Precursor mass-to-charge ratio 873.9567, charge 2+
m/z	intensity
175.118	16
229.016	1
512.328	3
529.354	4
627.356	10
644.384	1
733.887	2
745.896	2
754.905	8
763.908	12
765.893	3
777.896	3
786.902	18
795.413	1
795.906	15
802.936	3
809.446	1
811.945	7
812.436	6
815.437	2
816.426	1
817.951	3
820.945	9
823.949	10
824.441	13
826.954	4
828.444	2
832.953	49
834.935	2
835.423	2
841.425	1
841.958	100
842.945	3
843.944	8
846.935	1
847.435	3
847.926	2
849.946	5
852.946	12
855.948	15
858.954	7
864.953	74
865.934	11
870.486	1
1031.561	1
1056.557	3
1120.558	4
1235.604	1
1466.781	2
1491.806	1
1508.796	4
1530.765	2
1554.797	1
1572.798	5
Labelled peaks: 175.118: y1 | 512.328: b5 | 627.356: b6 | 777.896: b15-H2O++ | 786.902: b15++ | 841.958: prec-CH4SO++ | 864.953: prec-H2O++ | 870.486: b8 | 1056.557: y10-CH4SO | 1120.558: y10 | 1508.796: b15-CH4SO | 1554.797: b15-H2O | 1572.798: b15
Plausible peptides:
1. KLGGRDSRSGSPM[Oxidation]ARR, good
Monoisotopic mass: 1745.9067 Da
Precursor mass error: -4.5 ppm
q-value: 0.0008
Protein's organism: Homo sapiens
Observed mass: 1745.899 Da

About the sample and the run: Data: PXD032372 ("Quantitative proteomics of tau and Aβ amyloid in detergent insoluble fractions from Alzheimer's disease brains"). Organism(s): Homo sapiens. Sample details: material: frontal cortex; clinical group: Alzheimer's disease. The protease used was Lys-N. Acquisition details: instrument Orbitrap Eclipse, fragmentation HCD.